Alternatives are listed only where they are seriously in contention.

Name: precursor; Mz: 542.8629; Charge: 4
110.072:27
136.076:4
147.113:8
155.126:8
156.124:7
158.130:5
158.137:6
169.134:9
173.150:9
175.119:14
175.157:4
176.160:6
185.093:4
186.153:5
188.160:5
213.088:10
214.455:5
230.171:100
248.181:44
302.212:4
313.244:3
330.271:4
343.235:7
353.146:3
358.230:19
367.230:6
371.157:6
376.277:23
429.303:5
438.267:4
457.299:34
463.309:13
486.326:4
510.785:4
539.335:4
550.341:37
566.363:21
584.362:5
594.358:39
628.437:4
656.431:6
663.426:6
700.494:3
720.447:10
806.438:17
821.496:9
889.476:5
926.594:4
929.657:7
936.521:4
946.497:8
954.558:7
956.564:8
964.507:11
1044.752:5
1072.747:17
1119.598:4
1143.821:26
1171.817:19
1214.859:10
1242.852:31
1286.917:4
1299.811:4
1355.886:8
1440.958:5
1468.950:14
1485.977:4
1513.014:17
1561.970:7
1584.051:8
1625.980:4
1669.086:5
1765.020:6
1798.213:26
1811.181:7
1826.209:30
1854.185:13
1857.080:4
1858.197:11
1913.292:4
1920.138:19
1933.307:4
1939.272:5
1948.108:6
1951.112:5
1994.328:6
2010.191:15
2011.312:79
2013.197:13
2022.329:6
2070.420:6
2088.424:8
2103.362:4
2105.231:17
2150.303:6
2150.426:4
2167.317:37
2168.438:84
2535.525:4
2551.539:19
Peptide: [+229.1629]-KQVAPEK[+229.1629]PVK[+229.1629]K[+229.1629]
Estimated confidence: 60%
Runners-up: K[+229.1629]QVAPEK[+229.1629]PVK[+229.1629]K[+229.1629] (15%)
Precursor neutral mass: 2167.422 Da
Annotation, assuming the first:
230.171	tag ion
330.271	a1
376.277	y1
486.326	b2
628.437	a4
656.431	b4
929.657	y4
1286.917	y5
1513.014	y7
1584.051	y8
1811.181	y10
2168.438	precursor

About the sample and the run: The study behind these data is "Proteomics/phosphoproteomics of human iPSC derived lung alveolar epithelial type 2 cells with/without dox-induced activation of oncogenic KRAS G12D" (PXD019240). The biological material was derived from Homo sapiens. Experimental condition: strain: iPSC line with NKX2-1 GFP and SFTPC tdTomato reporters; material: iPSC-derived alveolar epithelial type 2 cells; genotype: doxycycline-inducible KRAS G12D in AAVS1; extract: whole proteome; tmt mix: doxycycline vs vehicle. The proteins were cleaved with trypsin. MS used: Q Exactive HF-X. Peaks come from MaxQuant's processed lists, in which most multiply charged fragments are given as 1+.